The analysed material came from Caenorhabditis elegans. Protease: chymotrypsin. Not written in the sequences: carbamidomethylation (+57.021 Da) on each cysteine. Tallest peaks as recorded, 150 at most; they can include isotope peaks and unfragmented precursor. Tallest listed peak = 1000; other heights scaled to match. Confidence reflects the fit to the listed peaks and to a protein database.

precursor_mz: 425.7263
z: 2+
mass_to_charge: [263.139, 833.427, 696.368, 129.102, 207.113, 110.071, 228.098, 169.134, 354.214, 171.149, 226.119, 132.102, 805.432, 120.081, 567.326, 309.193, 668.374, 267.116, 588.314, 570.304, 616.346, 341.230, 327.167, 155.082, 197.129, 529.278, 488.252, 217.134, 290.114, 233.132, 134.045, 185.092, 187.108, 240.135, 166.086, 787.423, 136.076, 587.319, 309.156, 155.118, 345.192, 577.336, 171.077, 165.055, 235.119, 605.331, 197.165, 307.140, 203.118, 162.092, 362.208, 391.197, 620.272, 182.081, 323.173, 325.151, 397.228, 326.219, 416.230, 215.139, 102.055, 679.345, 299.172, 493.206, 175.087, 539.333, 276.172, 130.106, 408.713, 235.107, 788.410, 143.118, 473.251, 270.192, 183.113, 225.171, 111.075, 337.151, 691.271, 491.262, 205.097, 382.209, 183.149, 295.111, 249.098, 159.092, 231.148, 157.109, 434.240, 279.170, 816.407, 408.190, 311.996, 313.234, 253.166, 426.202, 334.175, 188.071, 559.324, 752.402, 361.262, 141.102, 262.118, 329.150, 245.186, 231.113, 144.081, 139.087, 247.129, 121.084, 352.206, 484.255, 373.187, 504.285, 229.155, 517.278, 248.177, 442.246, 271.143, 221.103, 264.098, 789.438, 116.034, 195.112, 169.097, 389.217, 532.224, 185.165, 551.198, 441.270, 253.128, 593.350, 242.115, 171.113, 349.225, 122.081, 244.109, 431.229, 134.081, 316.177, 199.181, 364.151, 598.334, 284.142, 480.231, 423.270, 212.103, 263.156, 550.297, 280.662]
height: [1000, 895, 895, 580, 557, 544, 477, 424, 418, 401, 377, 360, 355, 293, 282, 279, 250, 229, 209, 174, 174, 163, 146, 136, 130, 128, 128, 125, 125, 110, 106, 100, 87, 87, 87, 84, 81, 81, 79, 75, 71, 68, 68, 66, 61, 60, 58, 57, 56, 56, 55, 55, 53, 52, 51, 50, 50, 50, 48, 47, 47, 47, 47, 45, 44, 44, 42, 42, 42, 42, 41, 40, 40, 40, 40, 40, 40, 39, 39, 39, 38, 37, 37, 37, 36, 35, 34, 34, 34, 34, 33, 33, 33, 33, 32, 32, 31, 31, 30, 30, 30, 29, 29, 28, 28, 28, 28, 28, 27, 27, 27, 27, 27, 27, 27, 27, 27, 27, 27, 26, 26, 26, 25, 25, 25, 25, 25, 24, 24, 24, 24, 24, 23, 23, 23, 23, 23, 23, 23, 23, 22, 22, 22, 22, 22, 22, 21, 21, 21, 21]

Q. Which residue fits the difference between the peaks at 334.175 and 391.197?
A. Observed 57.022, residue mass 57.021, matched to glycine (G).

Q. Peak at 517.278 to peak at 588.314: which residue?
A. The residue mass of alanine (A) is 71.037, which matches the gap of 71.036.

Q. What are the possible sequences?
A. SFKPGAPF, probability 99%

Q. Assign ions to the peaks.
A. 120.081 -> imm F, 121.084 -> imm F 13C, 166.086 -> y1, 207.113 -> a2, 226.119 -> int. PGA, 235.107 -> b2, 263.139 -> y2, 323.173 -> int. PGAP, 334.175 -> y3, 345.192 -> b3-H2O, 354.214 -> int. KPGA, 373.187 -> y4-H2O, 382.209 -> y7^2, 391.197 -> y4, 442.246 -> b4-H2O, 488.252 -> y5, 517.278 -> b5, 570.304 -> b6-H2O, 588.314 -> b6, 616.346 -> y6

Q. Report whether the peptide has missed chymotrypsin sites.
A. 1: after F2.

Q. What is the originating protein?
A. Ubiquinone biosynthesis monooxygenase COQ6, mitochondrial (coq-6, O01884), residues 60 to 67.

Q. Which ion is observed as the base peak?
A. The ion y2 gives the peak at m/z 263.139; it corresponds to the last 2 residues (PF), charge 1+.